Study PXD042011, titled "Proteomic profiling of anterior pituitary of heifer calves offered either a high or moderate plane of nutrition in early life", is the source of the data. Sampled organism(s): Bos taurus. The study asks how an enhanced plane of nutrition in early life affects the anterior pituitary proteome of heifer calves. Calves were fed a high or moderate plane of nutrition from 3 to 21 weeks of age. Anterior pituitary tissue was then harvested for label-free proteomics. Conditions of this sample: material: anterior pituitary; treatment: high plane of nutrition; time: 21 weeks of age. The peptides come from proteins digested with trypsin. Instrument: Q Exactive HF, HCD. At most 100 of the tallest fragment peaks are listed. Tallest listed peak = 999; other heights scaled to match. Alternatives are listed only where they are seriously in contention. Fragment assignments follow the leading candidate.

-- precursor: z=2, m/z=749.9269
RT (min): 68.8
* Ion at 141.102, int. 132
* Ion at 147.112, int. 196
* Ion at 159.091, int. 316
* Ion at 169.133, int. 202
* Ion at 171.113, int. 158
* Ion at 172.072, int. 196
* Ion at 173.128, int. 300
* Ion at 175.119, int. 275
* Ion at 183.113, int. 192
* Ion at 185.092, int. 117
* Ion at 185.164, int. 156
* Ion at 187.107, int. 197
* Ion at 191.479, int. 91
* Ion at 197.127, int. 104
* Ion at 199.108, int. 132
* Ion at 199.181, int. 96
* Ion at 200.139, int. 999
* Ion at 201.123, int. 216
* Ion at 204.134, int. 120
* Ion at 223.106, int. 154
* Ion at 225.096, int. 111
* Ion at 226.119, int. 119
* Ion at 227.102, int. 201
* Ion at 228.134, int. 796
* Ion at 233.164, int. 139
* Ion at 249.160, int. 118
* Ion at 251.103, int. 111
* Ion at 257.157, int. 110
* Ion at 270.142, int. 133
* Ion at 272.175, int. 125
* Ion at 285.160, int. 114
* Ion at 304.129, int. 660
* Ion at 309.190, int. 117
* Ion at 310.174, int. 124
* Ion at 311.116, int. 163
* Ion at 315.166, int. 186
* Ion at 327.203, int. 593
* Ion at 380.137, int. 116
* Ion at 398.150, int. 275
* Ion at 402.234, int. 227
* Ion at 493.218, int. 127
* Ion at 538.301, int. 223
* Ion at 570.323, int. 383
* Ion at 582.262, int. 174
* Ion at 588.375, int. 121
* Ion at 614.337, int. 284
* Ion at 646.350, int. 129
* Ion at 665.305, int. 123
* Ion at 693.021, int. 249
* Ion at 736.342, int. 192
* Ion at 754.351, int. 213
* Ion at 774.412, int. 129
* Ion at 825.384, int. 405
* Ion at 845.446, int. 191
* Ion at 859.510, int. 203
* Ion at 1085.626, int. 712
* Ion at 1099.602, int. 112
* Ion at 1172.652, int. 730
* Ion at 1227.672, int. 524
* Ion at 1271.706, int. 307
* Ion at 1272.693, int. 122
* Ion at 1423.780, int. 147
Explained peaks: 147.112 -> y1, 588.375 -> y6, 859.510 -> y9, 1085.626 -> y11, 1172.652 -> y12, 1271.706 -> y13, 228.134 -> b2, 327.203 -> b3, 309.190 -> b3-H2O, 310.174 -> b3-NH3, 200.139 -> a2
Best match: NLVSPEGTLATVGLK - 90%
Calculated monoisotopic mass: 1497.8403 Da | Precursor mass error: -0.7 ppm | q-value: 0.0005 | Organism: Bos taurus | Neutral mass: 1497.839 Da | Order not fixed by the main ion series: N1-L2, P5-E6, G7-L9, A10-L14